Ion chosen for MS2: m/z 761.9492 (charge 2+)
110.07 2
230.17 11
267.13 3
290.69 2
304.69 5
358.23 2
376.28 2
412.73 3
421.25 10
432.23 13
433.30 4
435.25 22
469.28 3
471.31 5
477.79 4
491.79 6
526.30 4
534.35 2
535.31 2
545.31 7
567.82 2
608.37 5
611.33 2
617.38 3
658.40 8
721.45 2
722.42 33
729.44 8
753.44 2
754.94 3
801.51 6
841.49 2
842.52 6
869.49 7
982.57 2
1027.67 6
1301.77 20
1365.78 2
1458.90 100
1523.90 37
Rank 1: [+229.1629]-SDLLALM[+15.9949]TGK[+229.1629] - fairly confident
Molecular formula: C61[13C]8H121N13[15N]2O20S
Calculated mass: 1521.8842 Da
Precursor mass error: -0.2 ppm
Explained intensity: 21%
Backbone bonds with an ion: 8 of 9
Protein match: Sterol carrier protein 2 (Scp2, P32020)
Neutral mass: 1521.884 Da
Residues the ladder does not order: S1-D2
Marked peaks: 432.23 b2 | 230.17 whole tag | 729.44 b5 | 658.40 b4 | 545.31 b3 | 801.51 y6-CH4SO | 842.52 b6 | 1027.67 y8-CH4SO | 433.30 y2 | 617.38 y4-CH4SO | 753.44 precursor-NH3++ | 534.35 y3 | 376.28 y1

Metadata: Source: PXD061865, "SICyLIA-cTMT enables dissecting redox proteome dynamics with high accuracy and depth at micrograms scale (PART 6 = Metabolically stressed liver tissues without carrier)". Material from Mus musculus was analysed. Experimental condition: strain: C57BL/6J background; material: liver; tmt channels: wild type and ob/ob mouse livers. The enzyme used for digestion was trypsin. Instrument of acquisition: Orbitrap Fusion Lumos. Peaks come from MaxQuant's processed lists, in which most multiply charged fragments are given as 1+.